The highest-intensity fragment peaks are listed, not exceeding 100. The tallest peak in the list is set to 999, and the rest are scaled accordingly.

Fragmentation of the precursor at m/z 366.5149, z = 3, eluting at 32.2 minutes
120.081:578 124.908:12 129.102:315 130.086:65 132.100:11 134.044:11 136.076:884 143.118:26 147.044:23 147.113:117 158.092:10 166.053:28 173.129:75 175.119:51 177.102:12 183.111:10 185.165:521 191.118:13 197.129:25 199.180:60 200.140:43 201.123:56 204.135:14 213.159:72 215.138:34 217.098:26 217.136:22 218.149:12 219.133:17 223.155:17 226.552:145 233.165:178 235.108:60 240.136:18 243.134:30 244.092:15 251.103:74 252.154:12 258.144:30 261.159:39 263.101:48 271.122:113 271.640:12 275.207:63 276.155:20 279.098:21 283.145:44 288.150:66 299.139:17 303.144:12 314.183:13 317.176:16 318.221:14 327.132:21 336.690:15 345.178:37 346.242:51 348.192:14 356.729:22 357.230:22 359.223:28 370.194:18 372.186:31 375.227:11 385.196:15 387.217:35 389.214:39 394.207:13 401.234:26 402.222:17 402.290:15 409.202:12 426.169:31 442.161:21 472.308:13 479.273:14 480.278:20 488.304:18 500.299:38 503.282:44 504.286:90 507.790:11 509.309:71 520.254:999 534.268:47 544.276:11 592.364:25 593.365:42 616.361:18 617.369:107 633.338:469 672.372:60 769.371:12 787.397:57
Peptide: YFDYYAKK
Assignment confidence: 0.99
Formula: C55H72N10O14; Mass error: -0.1 ppm; Matched intensity: 35%; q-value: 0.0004; Source protein: ABC transporter ATP-binding protein (CBS1_04310, A0ABX5QRD8); Protein positions: 81-88; Protein's organism: Fervidobacterium changbaicum; Observed mass: 1096.523 Da; Order not fixed by the main ion series: Y1-F2
Fragment annotation: F immonium (120.08); y1-H2O (129.10); y1-NH3 (130.09); Y immonium (136.08); y1 (147.11); y2 (275.21); a2 (283.15); y5 2+ (336.69); y3 (346.24); y6-H2O 2+ (385.20); y6 2+ (394.21); b3 (426.17); int(DYY) (442.16); y4 (509.31); y5 (672.37); y6 (787.40)

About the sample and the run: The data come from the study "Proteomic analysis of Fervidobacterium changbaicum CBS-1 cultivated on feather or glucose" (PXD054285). The material is from Fervidobacterium changbaicum. Conditions of this sample: strain: CBS-1; genome: CP026721. Cleaved with trypsin. Data were collected on Orbitrap Exploris 480.